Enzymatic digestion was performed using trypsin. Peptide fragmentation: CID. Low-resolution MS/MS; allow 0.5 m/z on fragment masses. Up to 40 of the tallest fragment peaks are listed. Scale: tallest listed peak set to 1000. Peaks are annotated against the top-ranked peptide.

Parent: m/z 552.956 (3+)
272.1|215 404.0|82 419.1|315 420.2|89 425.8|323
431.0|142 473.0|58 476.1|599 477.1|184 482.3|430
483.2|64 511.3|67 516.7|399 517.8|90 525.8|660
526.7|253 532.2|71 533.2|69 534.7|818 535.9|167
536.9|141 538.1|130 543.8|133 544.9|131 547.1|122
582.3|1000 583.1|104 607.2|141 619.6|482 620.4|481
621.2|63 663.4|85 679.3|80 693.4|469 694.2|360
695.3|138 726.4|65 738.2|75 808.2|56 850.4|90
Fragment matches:
272.1 y2
419.1 y3
476.1 y4
607.2 y5
694.2 y6
404.0 y7^2
850.4 b8
425.8 b8^2
482.3 b9^2
525.8 b10^2
619.6 b12^2
693.4 b13^2
516.7 b10-18^2
582.3 b11-18^2
547.1 p-18^3
420.2 y3 isotope
477.1 y4 isotope
695.3 y6 isotope
Call: [+57.0215]-HGSALDVLLSMGFPR
Match confidence: 30%
Runners-up: none